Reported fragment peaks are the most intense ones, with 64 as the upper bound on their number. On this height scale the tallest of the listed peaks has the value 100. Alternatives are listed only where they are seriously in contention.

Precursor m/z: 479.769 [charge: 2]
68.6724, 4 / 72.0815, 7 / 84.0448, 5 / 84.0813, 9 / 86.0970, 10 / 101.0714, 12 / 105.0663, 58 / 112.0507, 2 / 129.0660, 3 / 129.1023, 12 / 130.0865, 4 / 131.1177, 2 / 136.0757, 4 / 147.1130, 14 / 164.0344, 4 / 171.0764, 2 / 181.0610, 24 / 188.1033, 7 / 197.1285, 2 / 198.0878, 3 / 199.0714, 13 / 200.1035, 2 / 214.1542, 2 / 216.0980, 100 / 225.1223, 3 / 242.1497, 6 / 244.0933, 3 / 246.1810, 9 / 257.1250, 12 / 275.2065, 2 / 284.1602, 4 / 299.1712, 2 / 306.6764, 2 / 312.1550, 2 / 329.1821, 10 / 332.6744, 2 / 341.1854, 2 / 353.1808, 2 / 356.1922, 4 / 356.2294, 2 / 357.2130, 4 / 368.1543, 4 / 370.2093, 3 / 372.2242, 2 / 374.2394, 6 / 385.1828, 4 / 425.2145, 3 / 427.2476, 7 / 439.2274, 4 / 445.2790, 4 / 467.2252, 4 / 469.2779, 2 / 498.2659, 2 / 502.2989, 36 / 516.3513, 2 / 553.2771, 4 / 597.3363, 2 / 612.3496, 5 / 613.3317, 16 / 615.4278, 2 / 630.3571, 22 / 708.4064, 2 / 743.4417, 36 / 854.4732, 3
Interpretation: SQLQGAQVK - 99%
Theoretical neutral mass: 957.5243 Da; Bonds covered: 7 of 8; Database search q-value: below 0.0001; Species: Staphylococcus aureus
Assignments: 72.0815 (immonium V), 84.0448 (immonium Q-17), 84.0813 (immonium K-17), 86.0970 (immonium L/I), 101.0714 (immonium Q), 129.0660 (internal GA), 129.1023 (y1-18), 130.0865 (y1-17), 147.1130 (y1), 188.1033 (a2), 198.0878 (b2-18), 199.0714 (b2-17), 200.1035 (internal AQ), 214.1542 (internal QL-28), 216.0980 (b2), 242.1497 (internal QL), 246.1810 (y2), 257.1250 (internal QGA), 299.1712 (internal LQG), 312.1550 (b3-17), 329.1821 (b3), 356.1922 (internal GAQV), 356.2294 (y3-18), 357.2130 (y3-17), 370.2093 (internal QLQ), 372.2242 (y7(2+)), 374.2394 (y3), 385.1828 (internal QGAQ), 439.2274 (b4-18), 445.2790 (y4), 502.2989 (y5), 613.3317 (y6-17), 630.3571 (y6), 743.4417 (y7), 854.4732 (y8-17)

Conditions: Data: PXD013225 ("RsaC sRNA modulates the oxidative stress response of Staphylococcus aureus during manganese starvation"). Taxonomy: Staphylococcus aureus. Cytoplasmic protein extracts from cells grown 6 h, trypsin digestion, label-free spectral count nanoLC-MS/MS (TripleTOF 5600 or Q Exactive), in triplicate. Experimental condition: material: cytoplasmic proteins; method: label-free nanoLC-MS/MS. enzyme=trypsin.